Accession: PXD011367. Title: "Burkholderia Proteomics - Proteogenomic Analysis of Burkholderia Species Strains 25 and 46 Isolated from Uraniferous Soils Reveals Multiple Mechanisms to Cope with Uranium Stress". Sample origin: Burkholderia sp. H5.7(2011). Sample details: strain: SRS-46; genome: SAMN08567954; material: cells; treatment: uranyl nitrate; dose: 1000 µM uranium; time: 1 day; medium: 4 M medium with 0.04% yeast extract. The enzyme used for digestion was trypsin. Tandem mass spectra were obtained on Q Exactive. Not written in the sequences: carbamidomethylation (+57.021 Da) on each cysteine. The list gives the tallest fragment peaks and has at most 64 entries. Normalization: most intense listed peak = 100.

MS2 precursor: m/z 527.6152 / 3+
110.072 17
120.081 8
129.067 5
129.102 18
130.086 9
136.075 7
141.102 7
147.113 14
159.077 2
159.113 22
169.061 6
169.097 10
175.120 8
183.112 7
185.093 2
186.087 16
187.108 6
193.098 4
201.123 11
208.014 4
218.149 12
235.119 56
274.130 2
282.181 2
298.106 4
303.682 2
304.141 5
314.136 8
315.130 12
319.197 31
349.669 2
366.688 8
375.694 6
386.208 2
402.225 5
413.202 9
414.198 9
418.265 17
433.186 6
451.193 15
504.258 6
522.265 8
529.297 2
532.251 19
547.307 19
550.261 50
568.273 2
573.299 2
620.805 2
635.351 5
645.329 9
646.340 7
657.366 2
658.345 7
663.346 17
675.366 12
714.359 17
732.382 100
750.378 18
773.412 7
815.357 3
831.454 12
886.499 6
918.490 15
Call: HPSEVLSVGQEVTAK
Chance of being right: 99%
Alternatives: none in contention
Modified residues: none | Chemical formula: C68H113N19O24 | Monoisotopic mass: 1579.8206 Da | Mass error: +2.0 ppm | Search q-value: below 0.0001 | Observed mass: 1579.824 Da | Order not shown by the fragments: H1-P2, S3-E4
Fragment annotation: Imm-H 110.072; y1-H2O+ 129.102; y1-NH3+ 130.086; y1+ 147.113; internal SV-CO 159.113; internal SV-H2O 169.097; internal PS 185.093; internal GQ 186.087; internal SV 187.108; y2-NH3+ 201.123; y2+ 218.149; b2+ 235.119; b3-H2O+ 304.141; internal PSE 314.136; internal GQE 315.130; y3+ 319.197; b7-H2O++ 366.688; b7++ 375.694; internal PSEV 413.202; internal VGQE 414.198; y4+ 418.265; b4-H2O+ 433.186; b4+ 451.193; a5+ 522.265; y5-H2O+ 529.297; b5-H2O+ 532.251; y5+ 547.307; b5+ 550.261; a6+ 635.351; b6-H2O+ 645.329; y6-NH3+ 658.345; b6+ 663.346; y6+ 675.366; y7+ 732.382; b7+ 750.378; y8+ 831.454; y9+ 918.490